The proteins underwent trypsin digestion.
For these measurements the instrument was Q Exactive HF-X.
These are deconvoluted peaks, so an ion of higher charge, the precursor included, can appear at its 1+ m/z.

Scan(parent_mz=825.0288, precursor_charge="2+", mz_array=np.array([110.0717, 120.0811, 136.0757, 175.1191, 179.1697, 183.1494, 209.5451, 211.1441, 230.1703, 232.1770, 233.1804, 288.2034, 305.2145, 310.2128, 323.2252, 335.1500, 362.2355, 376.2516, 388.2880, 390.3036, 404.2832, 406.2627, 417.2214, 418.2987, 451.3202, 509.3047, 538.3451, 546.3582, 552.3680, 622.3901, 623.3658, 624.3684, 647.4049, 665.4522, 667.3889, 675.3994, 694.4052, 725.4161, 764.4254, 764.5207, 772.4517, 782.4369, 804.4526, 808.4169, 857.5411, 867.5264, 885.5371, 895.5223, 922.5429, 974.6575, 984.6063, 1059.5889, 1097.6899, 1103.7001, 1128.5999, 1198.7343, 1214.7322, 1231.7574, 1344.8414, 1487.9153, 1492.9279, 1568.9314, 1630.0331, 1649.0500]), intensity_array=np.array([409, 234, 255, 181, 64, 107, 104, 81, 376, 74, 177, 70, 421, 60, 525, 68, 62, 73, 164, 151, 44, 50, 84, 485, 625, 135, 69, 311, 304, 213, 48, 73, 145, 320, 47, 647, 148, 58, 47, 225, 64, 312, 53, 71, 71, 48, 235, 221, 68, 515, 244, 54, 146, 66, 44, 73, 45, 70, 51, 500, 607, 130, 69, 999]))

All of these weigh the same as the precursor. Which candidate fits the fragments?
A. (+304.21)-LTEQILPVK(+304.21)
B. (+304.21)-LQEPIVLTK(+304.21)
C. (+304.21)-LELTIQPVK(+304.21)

B - (+304.21)-LQEPIVLTK(+304.21). Matching b and y ions: 4 for A, 15 for B and 4 for C.

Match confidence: 0.99
Peak assignments: 451.3202 -> y1, 552.3680 -> y2, 665.4522 -> y3, 764.5207 -> y4, 974.6575 -> y6, 1103.7001 -> y7, 1231.7574 -> y8, 418.2987 -> b1, 546.3582 -> b2, 675.3994 -> b3, 772.4517 -> b4, 885.5371 -> b5, 984.6063 -> b6, 1097.6899 -> b7, 1198.7343 -> b8, 1214.7322 -> y8-NH3, 867.5264 -> b5-H2O, 390.3036 -> a1, 647.4049 -> a3, 857.5411 -> a5, 1649.0500 -> parent, 310.2128 -> internal PIV, 305.2145 -> whole tag